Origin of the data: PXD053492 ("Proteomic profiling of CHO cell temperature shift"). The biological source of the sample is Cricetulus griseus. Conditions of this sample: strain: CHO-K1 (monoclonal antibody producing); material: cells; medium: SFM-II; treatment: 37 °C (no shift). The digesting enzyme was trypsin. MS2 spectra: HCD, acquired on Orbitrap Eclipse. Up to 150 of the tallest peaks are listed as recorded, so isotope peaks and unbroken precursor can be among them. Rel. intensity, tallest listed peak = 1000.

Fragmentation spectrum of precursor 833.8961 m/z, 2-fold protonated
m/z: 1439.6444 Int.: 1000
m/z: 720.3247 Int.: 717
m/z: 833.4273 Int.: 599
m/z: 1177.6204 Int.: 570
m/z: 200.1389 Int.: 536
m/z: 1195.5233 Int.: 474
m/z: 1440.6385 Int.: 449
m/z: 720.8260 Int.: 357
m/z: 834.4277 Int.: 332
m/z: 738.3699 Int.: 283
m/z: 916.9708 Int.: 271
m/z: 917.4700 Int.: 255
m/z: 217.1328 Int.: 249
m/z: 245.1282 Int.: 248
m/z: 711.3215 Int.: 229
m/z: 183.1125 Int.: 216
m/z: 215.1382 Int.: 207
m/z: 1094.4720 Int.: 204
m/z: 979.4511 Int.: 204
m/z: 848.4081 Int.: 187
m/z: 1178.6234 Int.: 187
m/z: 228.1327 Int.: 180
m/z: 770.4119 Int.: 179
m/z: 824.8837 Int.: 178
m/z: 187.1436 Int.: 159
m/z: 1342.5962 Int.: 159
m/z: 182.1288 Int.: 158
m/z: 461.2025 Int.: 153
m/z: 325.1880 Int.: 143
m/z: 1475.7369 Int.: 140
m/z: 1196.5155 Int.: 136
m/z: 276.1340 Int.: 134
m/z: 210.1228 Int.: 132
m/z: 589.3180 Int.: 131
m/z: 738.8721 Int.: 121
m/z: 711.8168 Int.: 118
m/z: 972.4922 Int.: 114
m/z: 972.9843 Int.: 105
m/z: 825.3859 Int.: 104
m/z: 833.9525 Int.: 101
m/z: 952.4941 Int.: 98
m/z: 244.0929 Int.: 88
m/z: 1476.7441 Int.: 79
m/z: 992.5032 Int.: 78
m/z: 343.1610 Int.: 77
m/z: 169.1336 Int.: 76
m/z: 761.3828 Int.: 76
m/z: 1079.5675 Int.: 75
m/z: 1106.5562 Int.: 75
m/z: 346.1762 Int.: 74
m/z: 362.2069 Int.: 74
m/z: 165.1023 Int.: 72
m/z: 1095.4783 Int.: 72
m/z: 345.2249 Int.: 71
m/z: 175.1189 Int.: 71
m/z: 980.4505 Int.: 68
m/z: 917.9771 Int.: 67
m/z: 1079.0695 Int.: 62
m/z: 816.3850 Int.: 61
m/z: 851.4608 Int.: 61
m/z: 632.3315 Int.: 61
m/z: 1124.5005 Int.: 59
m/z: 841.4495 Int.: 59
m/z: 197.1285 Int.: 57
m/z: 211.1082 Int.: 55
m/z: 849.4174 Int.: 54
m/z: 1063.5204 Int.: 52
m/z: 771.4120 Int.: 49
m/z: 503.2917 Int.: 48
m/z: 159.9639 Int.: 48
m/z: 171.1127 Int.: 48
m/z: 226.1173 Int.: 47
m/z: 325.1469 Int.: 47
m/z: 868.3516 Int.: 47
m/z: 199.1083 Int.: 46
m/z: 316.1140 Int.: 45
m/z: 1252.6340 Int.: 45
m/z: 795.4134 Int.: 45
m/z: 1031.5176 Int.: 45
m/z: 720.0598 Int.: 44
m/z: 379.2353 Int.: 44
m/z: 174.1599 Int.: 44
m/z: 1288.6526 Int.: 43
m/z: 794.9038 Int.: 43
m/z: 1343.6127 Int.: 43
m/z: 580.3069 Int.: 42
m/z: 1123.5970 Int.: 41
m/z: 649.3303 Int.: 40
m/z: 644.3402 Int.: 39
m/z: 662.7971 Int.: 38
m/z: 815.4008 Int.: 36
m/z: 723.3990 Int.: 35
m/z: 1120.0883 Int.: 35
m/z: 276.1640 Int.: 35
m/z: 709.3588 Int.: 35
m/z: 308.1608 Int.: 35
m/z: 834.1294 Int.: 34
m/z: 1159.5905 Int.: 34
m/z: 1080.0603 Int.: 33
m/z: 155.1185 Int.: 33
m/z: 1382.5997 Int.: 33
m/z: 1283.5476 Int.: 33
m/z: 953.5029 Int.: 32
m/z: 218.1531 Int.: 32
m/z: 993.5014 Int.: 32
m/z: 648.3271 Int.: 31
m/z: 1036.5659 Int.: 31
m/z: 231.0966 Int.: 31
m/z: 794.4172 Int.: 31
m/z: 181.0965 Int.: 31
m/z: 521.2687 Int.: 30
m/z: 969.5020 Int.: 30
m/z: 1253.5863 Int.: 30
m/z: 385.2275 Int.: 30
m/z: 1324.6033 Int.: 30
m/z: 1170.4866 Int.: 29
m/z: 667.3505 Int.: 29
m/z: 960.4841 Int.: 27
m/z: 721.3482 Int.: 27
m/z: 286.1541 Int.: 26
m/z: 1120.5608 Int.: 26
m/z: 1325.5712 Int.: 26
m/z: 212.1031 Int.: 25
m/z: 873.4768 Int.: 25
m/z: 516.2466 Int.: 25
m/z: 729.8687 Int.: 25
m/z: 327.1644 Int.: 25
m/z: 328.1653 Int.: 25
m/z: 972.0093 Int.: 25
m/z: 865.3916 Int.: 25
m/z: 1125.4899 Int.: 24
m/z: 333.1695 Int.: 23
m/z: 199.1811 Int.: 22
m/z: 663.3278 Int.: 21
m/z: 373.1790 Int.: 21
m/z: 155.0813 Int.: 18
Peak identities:
y1: 175.12
y2: 276.16
y4: 503.29
y5: 632.33
y6: 761.38
y7: 848.41
y8: 979.45
y9: 1094.47
y10: 1195.52
y11: 1342.60
y12: 1439.64
y12++: 720.32
b2: 228.13
b3: 325.19
y11-H2O: 1324.60
y11-NH3: 1325.57
y11-H2O++: 662.80
y12-H2O++: 711.32
b2-H2O: 210.12
b2-NH3: 211.11
b3-NH3: 308.16
a2: 200.14
prec-H2O++: 824.88
internal-VP-CO: 169.13
internal-IT-CO: 187.14
internal-VP: 197.13
internal-IT: 215.14
internal-PF-CO: 217.13
internal-EN: 244.09
internal-PF: 245.13
internal-PFT-H2O: 328.17
internal-PFT: 346.18
internal-PFTD: 461.20
y12-H2O++ iso1: 711.82
y12++ iso1: 720.83
prec-H2O++ iso1: 825.39
y7 iso1: 849.42
y8 iso1: 980.45
y9 iso1: 1095.48
y12 iso1: 1440.64
First choice: QVPFTDMSEENITR
P(correct): 90%
Mass error: +6.5 ppm; Bond coverage: 11 of 13; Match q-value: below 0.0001; Neutral mass: 1665.778 Da